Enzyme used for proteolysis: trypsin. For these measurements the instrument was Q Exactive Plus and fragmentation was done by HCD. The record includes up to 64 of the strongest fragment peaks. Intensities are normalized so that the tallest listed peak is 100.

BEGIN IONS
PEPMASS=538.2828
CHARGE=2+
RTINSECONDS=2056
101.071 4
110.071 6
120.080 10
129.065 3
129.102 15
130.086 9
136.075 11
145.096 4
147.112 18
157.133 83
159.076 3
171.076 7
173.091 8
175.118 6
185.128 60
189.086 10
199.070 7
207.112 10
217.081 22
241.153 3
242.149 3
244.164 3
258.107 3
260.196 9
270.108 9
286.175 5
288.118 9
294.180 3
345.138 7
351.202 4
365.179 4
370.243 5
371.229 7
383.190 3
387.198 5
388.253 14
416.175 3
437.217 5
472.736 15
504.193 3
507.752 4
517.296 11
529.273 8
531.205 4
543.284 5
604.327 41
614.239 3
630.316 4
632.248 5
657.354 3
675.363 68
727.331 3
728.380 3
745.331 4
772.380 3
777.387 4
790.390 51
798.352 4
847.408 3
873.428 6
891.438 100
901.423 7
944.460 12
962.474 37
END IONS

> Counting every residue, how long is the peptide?
Residues: 10.

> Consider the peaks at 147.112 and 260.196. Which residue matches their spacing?
The observed gap, 113.084, agrees with the residue mass of leucine or isoleucine (L/I), 113.084.

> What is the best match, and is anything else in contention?
  LATDASEQLK | 0.99

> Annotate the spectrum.
y8 (891.438), a2 (157.133), y6 (675.363), b2 (185.128), y7 (790.390), y5 (604.327), y9 (962.474), int TD (217.081), y1 (147.112), y1-H2O (129.102), y9-H2O 2+ (472.736), y3 (388.253), y9-H2O (944.460), y4 (517.296), int TD-CO (189.086), int ATD (288.118), y2 (260.196), y1-NH3 (130.086), int ATD-H2O (270.108), p-H2O 2+ (529.273), int AT (173.091), y3-NH3 (371.229), int SEQ (345.138), int TD-H2O (199.070), y8-H2O (873.428), b3 (286.175), y8-H2O 2+ (437.217), y3-H2O (370.243), b8-H2O (798.352), immonium Q (101.071), int AT-CO (145.096), int ASEQ (416.175), y7-H2O (772.380), int QL (242.149), y6-H2O (657.354), b4-H2O (383.190), int AS (159.076), int EQ (258.107)

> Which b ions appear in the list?
b2 and b3.

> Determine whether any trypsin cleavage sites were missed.
No missed sites.

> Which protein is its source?
Lysophospholipase VolA (volA, Q9KL83), residues 382 to 391.